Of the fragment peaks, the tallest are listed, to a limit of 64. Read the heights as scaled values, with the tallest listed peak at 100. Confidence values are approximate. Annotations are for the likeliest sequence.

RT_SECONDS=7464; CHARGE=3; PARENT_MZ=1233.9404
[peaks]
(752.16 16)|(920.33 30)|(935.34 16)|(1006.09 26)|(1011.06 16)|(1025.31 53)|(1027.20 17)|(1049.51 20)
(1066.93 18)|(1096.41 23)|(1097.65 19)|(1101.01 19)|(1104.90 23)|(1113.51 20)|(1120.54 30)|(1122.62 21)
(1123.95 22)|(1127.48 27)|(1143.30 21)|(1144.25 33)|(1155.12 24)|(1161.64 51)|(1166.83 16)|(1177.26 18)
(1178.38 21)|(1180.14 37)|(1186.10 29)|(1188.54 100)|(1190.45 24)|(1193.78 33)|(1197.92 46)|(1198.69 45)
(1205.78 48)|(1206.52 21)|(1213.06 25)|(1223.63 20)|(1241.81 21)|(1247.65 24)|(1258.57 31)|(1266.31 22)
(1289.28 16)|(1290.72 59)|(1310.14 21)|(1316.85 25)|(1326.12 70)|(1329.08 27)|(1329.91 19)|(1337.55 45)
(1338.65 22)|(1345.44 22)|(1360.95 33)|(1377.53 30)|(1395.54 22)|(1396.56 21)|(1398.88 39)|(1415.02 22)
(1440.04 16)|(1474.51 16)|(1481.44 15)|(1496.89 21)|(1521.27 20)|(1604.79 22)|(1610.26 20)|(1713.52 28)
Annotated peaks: 752.16 y6 | 1025.31 y8 +C(+57.02)I | 1266.31 y10 +QL | 1395.54 y11 +E | 1066.93 y17++ | 1123.95 y18++ +I | 1188.54 y19++ +E | 1326.12 y22++ +AGF | 1440.04 y24++ +DI | 1049.51 b9 | 1120.54 b10 +A | 1096.41 b19++ | 1337.55 b23++ | 1474.51 b25++ +C(+57.02)I | 1604.79 b27++ +NF | 1377.53 y11-H2O | 1396.56 y11 13C
Top hit: QYFIGVLDIAGFEIFDFNTLEQLC(+57.02)INFTNEK at M+1 (40%); or QYFIGVLDIAGFEIFDFN(+0.98)TLEQLC(+57.02)INFTNEK (35%); or QYFIGVLDIAGFEIFDFNTLEQ(+0.98)LC(+57.02)INFTNEK (5%)
Measured neutral mass: 3698.799 Da (M+1 peak)

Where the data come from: The protein sample was treated with trypsin for digestion. Fragmentation method: CID. Fragment m/z values are accurate only to about 0.5.